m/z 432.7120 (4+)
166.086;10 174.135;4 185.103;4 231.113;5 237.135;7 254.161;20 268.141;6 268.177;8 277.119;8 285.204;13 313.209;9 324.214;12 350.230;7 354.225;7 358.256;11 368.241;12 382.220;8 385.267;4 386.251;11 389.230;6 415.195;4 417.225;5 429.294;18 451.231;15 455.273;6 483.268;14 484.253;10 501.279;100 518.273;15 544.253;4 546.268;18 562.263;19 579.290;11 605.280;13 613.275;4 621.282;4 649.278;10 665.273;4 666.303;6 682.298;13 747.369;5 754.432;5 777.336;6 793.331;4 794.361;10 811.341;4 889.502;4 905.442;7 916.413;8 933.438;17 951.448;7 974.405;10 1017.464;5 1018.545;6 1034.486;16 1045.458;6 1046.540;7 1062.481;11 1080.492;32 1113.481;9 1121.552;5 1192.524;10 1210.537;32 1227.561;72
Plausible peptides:
- RKTDPRYECQREF - 0.99
Modifications: none
Explained intensity: 63%
Backbone bonds with an ion: 9 of 12
Protein's organism: Caenorhabditis elegans
Observed mass: 1726.819 Da
Residues whose order the peaks leave open: R1-K2, P5-R6, R11-E12
Matched peaks:
166.086,y1
254.161,internal PR
268.177,b2-NH3
277.119,y2-H2O
285.204,b2
358.256,a3
368.241,b3-H2O
386.251,b3
417.225,internal PRY
451.231,y3
483.268,b4-H2O
484.253,b4-NH3
501.279,b4
546.268,internal PRYE
562.263,y4-NH3
579.290,y4
605.280,y9-H2O++
649.278,internal PRYEC
665.273,y5-NH3
682.298,y5
754.432,b6
777.336,internal PRYECQ
793.331,y6-H2O
811.341,y6
974.405,y7
1018.545,a8
1046.540,b8
1113.481,y8-NH3
1210.537,y9-NH3
1227.561,y9

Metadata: Sample species: Caenorhabditis elegans. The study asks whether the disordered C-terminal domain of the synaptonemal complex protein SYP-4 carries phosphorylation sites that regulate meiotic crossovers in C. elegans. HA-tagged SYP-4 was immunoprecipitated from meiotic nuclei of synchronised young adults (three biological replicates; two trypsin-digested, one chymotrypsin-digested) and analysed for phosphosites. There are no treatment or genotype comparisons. The proteins were cleaved with chymotrypsin.